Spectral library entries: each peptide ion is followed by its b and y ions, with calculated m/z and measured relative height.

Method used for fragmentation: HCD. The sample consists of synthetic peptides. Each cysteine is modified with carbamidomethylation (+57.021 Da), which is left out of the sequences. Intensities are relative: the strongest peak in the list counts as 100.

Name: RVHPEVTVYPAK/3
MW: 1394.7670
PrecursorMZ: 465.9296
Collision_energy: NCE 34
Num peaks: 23
147.113 34 y1
197.121 5 b3 2+
218.150 16 y2
245.648 7 b4 2+
256.177 7 b2
310.169 39 b5 2+
315.203 71 y3
359.703 17 b6 2+
393.236 100 b3
410.227 31 b7 2+
459.761 8 b8 2+
478.266 25 y4
502.277 6 y9 2+
541.293 2 b9 2+
577.334 4 y5
619.331 14 b5
678.382 16 y6
718.399 4 b6
777.451 15 y7
819.447 10 b7
906.493 7 y8
918.516 15 b8
1081.579 6 b9

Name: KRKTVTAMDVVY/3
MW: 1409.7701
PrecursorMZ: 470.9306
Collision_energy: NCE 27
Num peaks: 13
182.081 62 y1
281.150 4 y2
393.253 1 b7 2+
458.773 4 b8 2+
516.287 32 b9 2+
565.821 100 b10 2+
613.414 2 b5
615.355 57 b11 2+
714.462 1 b6
785.499 1 b7
916.540 1 b8
1031.567 3 b9
1130.635 3 b10

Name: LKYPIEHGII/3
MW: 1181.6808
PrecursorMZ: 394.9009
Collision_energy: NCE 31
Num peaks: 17
132.102 100 y1
242.186 68 b2
245.186 2 y2
389.727 3 y7 2+
405.250 64 b3
439.266 7 y4
441.248 17 b7 2+
469.758 66 b8 2+
502.302 12 b4
526.300 6 b9 2+
568.309 11 y5
615.386 2 b5
681.393 2 y6
744.429 6 b6
778.446 9 y7
938.509 20 b8
941.509 2 y8

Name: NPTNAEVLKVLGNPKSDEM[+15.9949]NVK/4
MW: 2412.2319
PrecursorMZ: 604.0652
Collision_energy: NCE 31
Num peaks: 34
147.113 54 y1
212.103 32 b2
246.181 8 y2
313.151 9 b3
360.224 5 y3
449.891 3 y12 3+
483.732 3 y8 2+
498.231 6 b5
507.260 7 y4
525.612 34 y14 3+
532.258 48 y9 2+
563.306 35 y15 3+
589.280 8 y10 2+
593.320 4 b17 3+
596.329 100 y16 3+
617.790 67 y11 2+
627.273 5 b6
636.302 12 y5
639.343 52 y17 3+
663.022 49 y18 3+
674.332 69 y12 2+
701.037 53 y19 3+
723.867 81 y13 2+
726.342 5 b7
734.719 55 y20 3+
751.329 7 y6
767.070 24 y21 3+
787.914 30 y14 2+
838.361 45 y7
844.456 16 y15 2+
893.990 9 y16 2+
958.512 8 y17 2+
994.030 5 y18 2+
1063.509 6 y9

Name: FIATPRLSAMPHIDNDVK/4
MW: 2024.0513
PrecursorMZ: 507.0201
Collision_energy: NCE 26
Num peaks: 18
147.113 7 y1
246.181 25 y2
261.160 10 b2
332.197 1 b3
420.714 1 y7 2+
469.241 7 y8 2+
475.251 2 y4
531.612 2 y14 3+
565.294 5 y15 3+
588.974 100 y16 3+
590.278 3 y5
626.668 16 y17 3+
703.362 5 y6
796.914 2 y14 2+
840.421 2 y7
847.438 1 y15 2+
890.446 1 b16 2+
937.474 2 y8

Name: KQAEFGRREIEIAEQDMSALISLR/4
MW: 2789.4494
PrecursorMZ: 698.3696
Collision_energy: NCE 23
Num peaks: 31
175.119 12 y1
244.663 3 y4 2+
288.203 9 y2
301.205 10 y5 2+
336.724 6 y6 2+
375.235 45 y3
380.240 5 y7 2+
445.760 7 y8 2+
488.319 72 y4
553.293 7 b14 3+
595.980 17 b15 3+
601.403 62 y5
634.322 100 b16 3+
672.440 39 y6
678.002 42 b17 3+
707.013 62 b18 3+
730.692 29 b19 3+
759.472 70 y7
764.915 7 b13 2+
768.386 35 b20 3+
806.081 12 b21 3+
829.436 18 b14 2+
888.125 8 y23 3+
890.513 10 y8
893.466 13 b15 2+
950.979 70 b16 2+
1005.540 9 y9
1016.499 18 b17 2+
1060.016 8 b18 2+
1095.534 27 b19 2+
1152.076 8 b20 2+

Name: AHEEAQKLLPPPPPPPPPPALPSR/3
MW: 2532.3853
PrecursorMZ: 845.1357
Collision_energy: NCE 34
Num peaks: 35
175.119 17 y1
209.103 88 b2
338.146 36 b3
359.204 6 y3
369.219 27 y7 2+
417.745 48 y8 2+
466.272 66 y9 2+
467.188 23 b4
514.798 77 y10 2+
538.226 20 b5
559.304 13 b10 2+
563.324 70 y11 2+
607.830 21 b11 2+
611.851 65 y12 2+
640.378 10 y6
656.356 32 b12 2+
660.377 50 y13 2+
666.284 27 b6
704.883 9 b13 2+
708.904 12 y14 2+
737.430 23 y7
757.430 19 y15 2+
794.379 16 b7
834.483 38 y8
907.463 20 b8
931.536 85 y9
1020.547 33 b9
1028.589 93 y10
1117.600 13 b10
1125.641 100 y11
1214.653 12 b11
1222.694 63 y12
1319.747 31 y13
1416.800 11 y14
1513.853 6 y15